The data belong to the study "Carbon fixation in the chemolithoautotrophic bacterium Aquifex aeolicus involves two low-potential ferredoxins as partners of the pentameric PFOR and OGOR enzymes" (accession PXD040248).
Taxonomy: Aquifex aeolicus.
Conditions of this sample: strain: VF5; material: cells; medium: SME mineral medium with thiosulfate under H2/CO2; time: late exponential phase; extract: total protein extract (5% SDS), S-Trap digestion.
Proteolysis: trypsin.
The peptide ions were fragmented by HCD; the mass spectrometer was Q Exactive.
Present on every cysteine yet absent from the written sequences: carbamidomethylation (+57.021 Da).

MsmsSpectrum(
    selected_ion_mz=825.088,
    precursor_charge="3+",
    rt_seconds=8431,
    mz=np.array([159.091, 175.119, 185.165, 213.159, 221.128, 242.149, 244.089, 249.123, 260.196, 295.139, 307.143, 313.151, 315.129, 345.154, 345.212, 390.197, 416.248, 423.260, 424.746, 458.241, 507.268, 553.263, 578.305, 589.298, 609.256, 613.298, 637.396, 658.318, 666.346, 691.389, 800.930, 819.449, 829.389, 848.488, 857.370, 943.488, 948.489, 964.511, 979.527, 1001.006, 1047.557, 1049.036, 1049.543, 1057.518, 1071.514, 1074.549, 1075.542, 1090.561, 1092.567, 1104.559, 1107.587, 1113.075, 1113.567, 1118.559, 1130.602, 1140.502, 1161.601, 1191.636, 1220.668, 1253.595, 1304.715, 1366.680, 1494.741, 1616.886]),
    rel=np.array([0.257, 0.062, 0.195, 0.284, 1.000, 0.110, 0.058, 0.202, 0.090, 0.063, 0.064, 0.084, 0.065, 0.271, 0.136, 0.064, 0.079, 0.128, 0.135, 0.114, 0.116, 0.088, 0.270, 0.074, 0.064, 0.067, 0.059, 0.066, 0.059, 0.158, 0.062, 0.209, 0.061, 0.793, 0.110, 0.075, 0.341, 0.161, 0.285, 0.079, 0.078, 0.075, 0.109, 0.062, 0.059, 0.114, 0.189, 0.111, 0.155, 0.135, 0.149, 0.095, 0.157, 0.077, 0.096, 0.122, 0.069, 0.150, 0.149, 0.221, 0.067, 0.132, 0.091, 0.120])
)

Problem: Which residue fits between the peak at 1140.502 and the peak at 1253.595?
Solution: Gap of 113.093 observed, consistent with residue mass 113.084 for leucine or isoleucine (L/I).

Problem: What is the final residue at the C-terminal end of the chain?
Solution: Lysine, K.

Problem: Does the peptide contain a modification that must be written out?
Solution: None.

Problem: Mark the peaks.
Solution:
* 159.09 = imm. W
* 221.13 = a2+
* 242.15 = internal LQ
* 249.12 = b2+
* 260.20 = y2+
* 295.14 = internal PNT-H2O
* 313.15 = internal PNT
* 423.26 = y3+
* 424.75 = y7++
* 589.30 = internal PNTLY
* 637.40 = y5+
* 829.39 = a7+
* 848.49 = y7+
* 857.37 = b7+
* 979.53 = y8+
* 1049.04 = y17++
* 1049.54 = y17++ 13C
* 1090.56 = y9-NH3+
* 1104.56 = y18-NH3++
* 1107.59 = y9+
* 1113.08 = y18++
* 1113.57 = y18++ 13C
* 1140.50 = b9+
* 1220.67 = y10+
* 1253.60 = b10+
* 1366.68 = b11+
* 1494.74 = b12+
* 1616.89 = y13+

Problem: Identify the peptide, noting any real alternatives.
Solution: TFQDLDHPWILQMPNTLYLK, secure, 99%
Another precursor seems to contribute: TGWLVQGQLLYDQK [z=2] - b3+ 345.15, y3+ 390.20, b4+ 458.24, y4+ 553.26, y5+ 666.35, y8+ 964.51, y9+ 1092.57, y10+ 1191.64, y11+ 1304.72